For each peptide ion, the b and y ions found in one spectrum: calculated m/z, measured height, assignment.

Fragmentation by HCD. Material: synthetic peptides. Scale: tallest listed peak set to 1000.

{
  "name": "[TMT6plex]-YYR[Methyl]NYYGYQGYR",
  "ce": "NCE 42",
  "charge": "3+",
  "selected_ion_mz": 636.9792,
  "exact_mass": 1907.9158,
  "Mz": [175.119, 338.182, 363.710, 393.234, 395.204, 420.732, 502.264, 523.262, 556.297, 583.795, 612.306, 686.326, 693.838, 726.414, 743.347, 757.867, 758.852, 786.378, 867.909, 906.410, 1069.474, 1183.517, 1223.605, 1386.668],
  "intensity": [1000, 50, 190, 1000, 240, 90, 70, 190, 740, 70, 260, 130, 160, 30, 630, 180, 110, 110, 140, 320, 110, 90, 50, 40],
  "label": ["y1+", "y2+", "b3++", "b1+", "y3+", "b4++", "b5++", "y4+", "b2+", "b6++", "b7++", "y5+", "b8++", "b3+", "y6+", "b9++", "y11++", "b10++", "b11++", "y7+", "y8+", "y9+", "b7+", "b8+"]
}

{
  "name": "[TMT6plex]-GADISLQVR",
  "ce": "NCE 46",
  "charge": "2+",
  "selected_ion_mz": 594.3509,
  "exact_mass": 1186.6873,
  "Mz": [175.119, 274.187, 287.192, 358.229, 402.246, 473.256, 515.330, 586.340, 602.362, 673.372, 715.446, 786.456, 830.473, 901.510, 914.514],
  "intensity": [640, 90, 100, 100, 40, 1000, 40, 340, 60, 540, 300, 90, 30, 10, 30],
  "label": ["y1+", "y2+", "b1+", "b2+", "y3+", "b3+", "y4+", "b4+", "y5+", "b5+", "y6+", "b6+", "y7+", "y8+", "b7+"]
}

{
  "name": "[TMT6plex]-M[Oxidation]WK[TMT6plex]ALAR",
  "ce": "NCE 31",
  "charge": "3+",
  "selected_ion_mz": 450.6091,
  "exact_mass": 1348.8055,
  "Mz": [175.119, 246.156, 359.240, 377.206, 394.271, 430.277, 460.775, 487.311, 496.294, 552.836, 588.354, 787.535],
  "intensity": [1000, 52, 17, 52, 121, 86, 138, 431, 293, 379, 362, 17],
  "label": ["y1+", "y2+", "y3+", "b1+", "y5++", "y4+", "b3++", "y6++", "b4++", "b5++", "b6++", "y5+"]
}

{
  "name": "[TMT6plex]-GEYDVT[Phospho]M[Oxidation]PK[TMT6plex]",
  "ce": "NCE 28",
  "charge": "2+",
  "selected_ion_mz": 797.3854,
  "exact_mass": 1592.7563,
  "Mz": [287.192, 376.276, 416.234, 473.328, 579.298, 620.364, 694.325, 793.393, 801.378, 900.446, 1121.442, 1178.537],
  "intensity": [50, 130, 260, 1000, 120, 520, 940, 280, 20, 90, 40, 20],
  "label": ["b1+", "y1+", "b2+", "y2+", "b3+", "y3+", "b4+", "b5+", "y4+", "y5+", "b7+", "y7+"]
}

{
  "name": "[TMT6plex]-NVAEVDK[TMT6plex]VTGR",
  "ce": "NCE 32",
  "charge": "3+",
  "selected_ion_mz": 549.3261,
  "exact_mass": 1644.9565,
  "Mz": [175.119, 232.140, 333.188, 344.213, 395.261, 432.257, 443.282, 452.774, 502.309, 514.319, 566.830, 602.348, 607.861, 643.361, 651.883, 657.395, 707.919, 736.430, 742.430, 789.514, 857.457, 904.541, 1203.689],
  "intensity": [280, 40, 60, 160, 1000, 50, 180, 60, 440, 200, 60, 290, 520, 510, 190, 300, 240, 600, 60, 50, 690, 40, 40],
  "label": ["y1+", "y2+", "y3+", "b1+", "y5++", "y4+", "b2+", "y6++", "y7++", "b3+", "y8++", "y9++", "b7++", "b4+", "y10++", "b8++", "b9++", "b10++", "b5+", "y5+", "b6+", "y6+", "y9+"]
}

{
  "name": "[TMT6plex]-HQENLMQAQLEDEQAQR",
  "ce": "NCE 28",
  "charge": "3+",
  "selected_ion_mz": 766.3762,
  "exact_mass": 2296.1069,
  "Mz": [175.119, 303.178, 369.690, 374.215, 426.232, 491.753, 502.273, 555.782, 591.300, 624.330, 631.316, 655.330, 711.872, 738.373, 746.343, 851.457, 875.385, 898.428, 982.498, 988.469, 1110.556, 1116.528, 1181.594, 1187.565, 1315.624],
  "intensity": [70, 60, 470, 120, 1000, 220, 90, 740, 480, 80, 150, 360, 110, 140, 340, 240, 600, 80, 370, 500, 110, 210, 90, 260, 180],
  "label": ["y1+", "y2+", "b4++", "y3+", "b5++", "b6++", "y4+", "b7++", "b8++", "b3+", "y5+", "b9++", "b10++", "b4+", "y6+", "b5+", "y7+", "b13++", "b6+", "y8+", "b7+", "y9+", "b8+", "y10+", "y11+"]
}

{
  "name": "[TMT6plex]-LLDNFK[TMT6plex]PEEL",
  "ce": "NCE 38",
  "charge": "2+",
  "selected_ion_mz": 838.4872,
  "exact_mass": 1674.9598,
  "Mz": [132.102, 343.254, 390.187, 456.338, 487.240, 571.365, 595.371, 643.897, 685.408, 708.419, 772.940, 832.477, 844.498, 991.566, 1105.609, 1189.734, 1220.636, 1333.720],
  "intensity": [20, 750, 10, 330, 180, 930, 1000, 40, 260, 390, 370, 260, 250, 90, 260, 70, 120, 160],
  "label": ["y1+", "b1+", "y3+", "b2+", "y4+", "b3+", "b6++", "b7++", "b4+", "b8++", "b9++", "b5+", "y5+", "y6+", "y7+", "b6+", "y8+", "y9+"]
}